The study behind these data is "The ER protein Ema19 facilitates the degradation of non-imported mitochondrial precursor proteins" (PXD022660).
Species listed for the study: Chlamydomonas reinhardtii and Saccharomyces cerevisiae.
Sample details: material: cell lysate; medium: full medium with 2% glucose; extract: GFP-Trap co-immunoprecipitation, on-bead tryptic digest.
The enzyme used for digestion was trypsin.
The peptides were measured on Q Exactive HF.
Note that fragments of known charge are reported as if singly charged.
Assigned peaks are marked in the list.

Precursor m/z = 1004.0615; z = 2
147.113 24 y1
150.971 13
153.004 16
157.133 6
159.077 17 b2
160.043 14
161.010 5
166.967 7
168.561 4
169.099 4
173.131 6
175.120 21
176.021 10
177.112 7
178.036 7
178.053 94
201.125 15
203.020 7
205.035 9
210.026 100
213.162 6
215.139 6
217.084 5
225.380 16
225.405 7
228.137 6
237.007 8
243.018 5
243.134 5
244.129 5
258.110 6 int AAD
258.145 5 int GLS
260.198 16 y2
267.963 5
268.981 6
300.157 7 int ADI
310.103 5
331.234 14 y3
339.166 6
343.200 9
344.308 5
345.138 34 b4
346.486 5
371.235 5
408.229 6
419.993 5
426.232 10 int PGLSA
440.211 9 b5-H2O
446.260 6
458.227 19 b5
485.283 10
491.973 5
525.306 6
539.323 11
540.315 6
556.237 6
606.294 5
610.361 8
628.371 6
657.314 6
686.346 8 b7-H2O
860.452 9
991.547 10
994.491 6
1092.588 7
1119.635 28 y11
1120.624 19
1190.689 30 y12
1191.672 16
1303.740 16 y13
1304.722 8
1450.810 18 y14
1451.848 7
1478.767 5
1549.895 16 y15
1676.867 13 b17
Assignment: SAADIVFLAPGLSAIIDALK and a sodium ion in place of a proton (+21.982 Da), position not fixed by the fragments
How sure: 0.90
Neutral mass: 2006.108 Da